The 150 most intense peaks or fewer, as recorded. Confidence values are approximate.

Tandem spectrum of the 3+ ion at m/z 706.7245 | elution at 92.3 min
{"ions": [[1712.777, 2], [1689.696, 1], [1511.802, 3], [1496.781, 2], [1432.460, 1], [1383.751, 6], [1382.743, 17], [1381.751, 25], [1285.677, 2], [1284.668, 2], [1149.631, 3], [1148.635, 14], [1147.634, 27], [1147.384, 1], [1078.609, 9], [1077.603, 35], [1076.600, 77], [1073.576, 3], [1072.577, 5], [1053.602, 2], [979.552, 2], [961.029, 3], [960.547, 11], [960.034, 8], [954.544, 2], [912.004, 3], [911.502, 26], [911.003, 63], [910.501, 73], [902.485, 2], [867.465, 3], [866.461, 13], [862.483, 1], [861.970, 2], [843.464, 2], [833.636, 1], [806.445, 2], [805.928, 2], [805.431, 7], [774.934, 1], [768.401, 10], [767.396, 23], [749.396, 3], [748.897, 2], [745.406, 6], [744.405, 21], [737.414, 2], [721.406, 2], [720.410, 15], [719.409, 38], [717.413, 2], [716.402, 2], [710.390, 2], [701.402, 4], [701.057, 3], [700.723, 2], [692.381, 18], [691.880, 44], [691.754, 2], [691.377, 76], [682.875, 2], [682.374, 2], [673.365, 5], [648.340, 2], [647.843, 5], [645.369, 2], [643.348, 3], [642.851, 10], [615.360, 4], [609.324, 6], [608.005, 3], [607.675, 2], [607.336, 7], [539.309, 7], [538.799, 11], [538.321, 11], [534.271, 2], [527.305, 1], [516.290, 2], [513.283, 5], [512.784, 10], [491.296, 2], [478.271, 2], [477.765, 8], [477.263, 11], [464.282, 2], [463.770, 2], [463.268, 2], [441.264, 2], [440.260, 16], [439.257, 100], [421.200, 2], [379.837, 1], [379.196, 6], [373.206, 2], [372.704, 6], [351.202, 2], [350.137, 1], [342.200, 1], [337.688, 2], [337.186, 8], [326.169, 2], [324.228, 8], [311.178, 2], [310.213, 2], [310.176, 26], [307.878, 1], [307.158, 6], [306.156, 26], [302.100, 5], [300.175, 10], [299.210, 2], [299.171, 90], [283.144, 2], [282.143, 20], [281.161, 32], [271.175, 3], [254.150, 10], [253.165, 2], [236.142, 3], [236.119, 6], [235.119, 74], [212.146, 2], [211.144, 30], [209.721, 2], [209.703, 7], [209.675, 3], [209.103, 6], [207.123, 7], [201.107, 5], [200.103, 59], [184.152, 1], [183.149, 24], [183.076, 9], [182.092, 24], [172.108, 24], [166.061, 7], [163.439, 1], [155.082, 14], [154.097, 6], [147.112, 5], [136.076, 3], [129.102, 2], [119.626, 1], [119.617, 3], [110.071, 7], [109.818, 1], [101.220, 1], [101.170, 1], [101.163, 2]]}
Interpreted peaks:
imm. H 110.071
y1-H2O 129.102
imm. Y 136.076
y1 147.112
a2 172.108
b2-H2O 182.092
b2-NH3 183.076
int(PL-CO) 183.149
int(PL-CO) isotope 184.152
b2 200.103
b2 isotope 201.107
int(PH-CO) 207.123
int(HA) 209.103
int(PL) 211.144
int(PL) isotope 212.146
int(PH) 235.119
int(PH) isotope 236.119
a3 271.175
b3-H2O 281.161
b3-NH3 282.143
b3-NH3 isotope 283.144
b3 299.171
b3 isotope 300.175
int(PHA) 306.156
int(PHA) isotope 307.158
y2 310.176
int(VPL) 310.213
y2 isotope 311.178
int(PLI) 324.228
int(IDP) 326.169
int(LID) 342.200
b4-NH3 379.196
int(PLID) 439.257
int(PLID) isotope 440.260
int(PLID) 2nd isotope 441.264
b9-H2O^2 477.263
b9-H2O^2 isotope 477.765
b5-H2O 491.296
b10-H2O^2 512.784
b10-H2O^2 isotope 513.283
int(PHAPL) 516.290
y10^2 538.799
y17^3 607.336
y17^3 isotope 607.675
y17^3 2nd isotope 608.005
y5 609.324
int(PHAPLV) 615.360
y12^2 642.851
y12^2 isotope 643.348
int(PLIDPH) 673.365
y13-H2O^2 682.374
y13-H2O^2 isotope 682.875
y13^2 691.377
y13^2 isotope 691.880
y13^2 2nd isotope 692.381
precursor-H2O^3 700.723
precursor-NH3^3 701.057
b7-H2O 719.409
b7-H2O isotope 720.410
b7 737.414
y14^2 748.897
y14^2 isotope 749.396
y7 767.396
y7 isotope 768.401
b16-H2O^2 774.934
y15^2 805.431
y15^2 isotope 805.928
y16^2 861.970
y8 866.461
y8 isotope 867.465
y17^2 910.501
y17^2 isotope 911.003
y17^2 2nd isotope 911.502
y17^2 3rd isotope 912.004
y18^2 960.034
y9 979.552
y10 1076.600
y10 isotope 1077.603
y10 2nd isotope 1078.609
y11 1147.634
y11 isotope 1148.635
y11 2nd isotope 1149.631
y13 1381.751
y13 isotope 1382.743
y13 2nd isotope 1383.751
y14 1496.781
Peptide: QAVPLIDPHAPLVGTGIEYK - 0.50 / QAVPLLDPHAPLVGTGIEYK - 0.50
Observed mass: 2117.152 Da

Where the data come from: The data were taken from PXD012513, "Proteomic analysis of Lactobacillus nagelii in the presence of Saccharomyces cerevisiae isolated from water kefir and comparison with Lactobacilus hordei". The sample: organism: Liquorilactobacillus hordei; strain: TMW 1.1822; material: whole culture cells; treatment: none (single culture); time: 10 hour; medium: water kefir medium. The proteins underwent trypsin digestion. Fragmentation by HCD; spectra measured on Q Exactive HF.